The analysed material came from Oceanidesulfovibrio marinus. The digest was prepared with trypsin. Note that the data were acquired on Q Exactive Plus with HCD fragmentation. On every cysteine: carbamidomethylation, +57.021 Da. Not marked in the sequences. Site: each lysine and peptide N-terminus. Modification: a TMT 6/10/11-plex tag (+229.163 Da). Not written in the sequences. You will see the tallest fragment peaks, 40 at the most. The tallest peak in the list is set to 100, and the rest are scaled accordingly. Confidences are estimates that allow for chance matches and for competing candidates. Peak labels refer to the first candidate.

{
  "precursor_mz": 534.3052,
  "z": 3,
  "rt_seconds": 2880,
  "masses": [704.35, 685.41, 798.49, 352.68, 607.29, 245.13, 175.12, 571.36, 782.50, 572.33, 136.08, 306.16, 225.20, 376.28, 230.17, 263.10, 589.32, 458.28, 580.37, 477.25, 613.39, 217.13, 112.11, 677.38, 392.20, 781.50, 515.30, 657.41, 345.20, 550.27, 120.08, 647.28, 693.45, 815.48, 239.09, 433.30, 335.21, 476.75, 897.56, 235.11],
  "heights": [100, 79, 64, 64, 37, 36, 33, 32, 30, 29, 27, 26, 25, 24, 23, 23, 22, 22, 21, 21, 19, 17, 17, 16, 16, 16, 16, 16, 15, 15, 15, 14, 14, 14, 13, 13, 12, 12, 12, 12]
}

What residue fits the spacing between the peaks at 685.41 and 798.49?
Delta = 113.08; match: leucine or isoleucine (L/I) (residue mass 113.08).

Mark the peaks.
175.12 (y1 +R); 550.27 (y5); 607.29 (y6 +G); 704.35 (y7 +P); 352.68 (y7^2+); 515.30 (b3 +GLD); 572.33 (b4 +G); 685.41 (b5 +I); 798.49 (b6 +L); 897.56 (b7 +V); 657.41 (a5); 120.08 (imm. F); 230.17 (tag ion)

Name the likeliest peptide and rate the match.
GLDGILVPGGFGNR
Estimated probability: 0.99

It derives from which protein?
CTP synthase (pyrG, A0A6P1ZC07), residues 345 to 358.

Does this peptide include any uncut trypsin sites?
The peptide contains none.